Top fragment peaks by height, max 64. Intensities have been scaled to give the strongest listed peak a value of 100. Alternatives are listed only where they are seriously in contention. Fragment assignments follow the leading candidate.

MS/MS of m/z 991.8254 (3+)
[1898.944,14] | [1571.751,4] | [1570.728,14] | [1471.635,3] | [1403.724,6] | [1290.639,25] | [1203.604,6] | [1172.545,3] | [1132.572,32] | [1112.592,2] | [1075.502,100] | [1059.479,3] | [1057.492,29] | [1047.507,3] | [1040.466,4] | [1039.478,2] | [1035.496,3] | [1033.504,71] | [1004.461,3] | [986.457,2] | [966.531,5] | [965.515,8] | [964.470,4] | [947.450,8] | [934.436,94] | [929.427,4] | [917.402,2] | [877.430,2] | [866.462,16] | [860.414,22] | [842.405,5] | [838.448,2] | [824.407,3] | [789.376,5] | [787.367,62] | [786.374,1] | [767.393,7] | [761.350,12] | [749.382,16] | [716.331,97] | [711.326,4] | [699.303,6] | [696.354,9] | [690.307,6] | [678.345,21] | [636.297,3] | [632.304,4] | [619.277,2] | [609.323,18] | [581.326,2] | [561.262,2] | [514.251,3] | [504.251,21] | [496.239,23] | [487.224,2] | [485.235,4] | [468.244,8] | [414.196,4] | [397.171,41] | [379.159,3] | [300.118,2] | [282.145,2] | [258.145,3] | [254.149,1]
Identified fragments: 504.251 y4; 619.277 y5; 716.331 y6; 787.367 y7; 934.436 y8; 1033.504 y9; 1132.572 y10; 1203.604 y11; 1290.639 y12; 1403.724 y13; 1898.944 y18; 485.235 b5; 632.304 b6; 761.350 b7; 860.414 b8; 947.450 b9; 1075.502 b10; 1172.545 b11; 1570.728 b15; 487.224 y4-NH3; 699.303 y6-NH3; 917.402 y8-NH3; 842.405 b8-H2O; 929.427 b9-H2O; 1057.492 b10-H2O; 1047.507 a10; 258.145 internal SAV; 282.145 internal PPS; 300.118 internal PSD; 397.171 internal PPSD; 414.196 internal PSTQ; 496.239 internal PPSDV; 561.262 internal PSTQF; 609.323 internal PPSDVI; 690.307 internal PSTQFE
Peptide: APSTQFEVSQPPSDVISAVVFAPDNTNR
Certainty: 99%
Formula: C130H201N35O45
Monoisotopic mass: 2972.4516 Da
Mass error: +0.9 ppm
Share of listed intensity explained: 83%
Backbone bonds with an ion: 17 of 27
Protein match: Mitotic checkpoint protein BUB3 (SMACR_04766, A0A8S9A0V2)
Observed mass: 2972.454 Da
Order not shown by the fragments: A1-Q5, P12-V15, N25-R28

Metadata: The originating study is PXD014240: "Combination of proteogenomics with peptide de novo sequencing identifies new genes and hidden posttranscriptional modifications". Species of origin: Sordaria macrospora. Protein cleavage by trypsin.